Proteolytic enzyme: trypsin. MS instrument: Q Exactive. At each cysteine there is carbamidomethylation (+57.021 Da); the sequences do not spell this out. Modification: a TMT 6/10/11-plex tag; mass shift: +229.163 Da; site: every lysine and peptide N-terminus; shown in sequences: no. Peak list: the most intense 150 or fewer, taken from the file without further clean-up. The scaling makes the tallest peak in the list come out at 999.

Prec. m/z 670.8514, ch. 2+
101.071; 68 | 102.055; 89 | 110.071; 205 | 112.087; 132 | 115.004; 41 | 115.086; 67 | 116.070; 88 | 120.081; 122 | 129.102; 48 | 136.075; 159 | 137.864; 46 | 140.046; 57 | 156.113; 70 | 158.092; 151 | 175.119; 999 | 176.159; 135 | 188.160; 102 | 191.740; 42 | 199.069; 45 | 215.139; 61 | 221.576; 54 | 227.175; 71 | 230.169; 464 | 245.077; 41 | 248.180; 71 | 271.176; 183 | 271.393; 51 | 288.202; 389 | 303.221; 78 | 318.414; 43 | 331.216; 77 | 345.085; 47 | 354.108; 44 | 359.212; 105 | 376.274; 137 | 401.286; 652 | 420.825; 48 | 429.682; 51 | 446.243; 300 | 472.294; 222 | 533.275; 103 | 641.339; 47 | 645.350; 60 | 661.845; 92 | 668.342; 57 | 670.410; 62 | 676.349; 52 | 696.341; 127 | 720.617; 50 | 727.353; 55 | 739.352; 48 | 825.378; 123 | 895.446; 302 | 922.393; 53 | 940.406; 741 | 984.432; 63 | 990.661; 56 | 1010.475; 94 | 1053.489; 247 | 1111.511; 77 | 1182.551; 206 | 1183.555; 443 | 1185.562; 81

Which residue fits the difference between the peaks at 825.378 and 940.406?
Gap: 115.028 | Match: aspartate (D) | Residue mass: 115.027

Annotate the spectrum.
y1 175.119, y2 288.202, y3 401.286, y5 645.350, y7 895.446, y8 1010.475, b1 331.216, b2 446.243, b3 533.275, b4 696.341, b5 825.378, b6 940.406, b7 1053.489, y1-17 158.092, y2-17 271.176, b6-18 922.393, a1 303.221, a4 668.342, parent-18^2+ 661.845, LL internal 227.175, ED internal 245.077, imm. E 102.055, imm. R-17 112.087, imm. Y 136.075, whole tag 230.169

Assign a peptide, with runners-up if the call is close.
TDSYEDLLR (99%)

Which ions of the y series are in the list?
y1, y2, y3, y5, y7 and y8.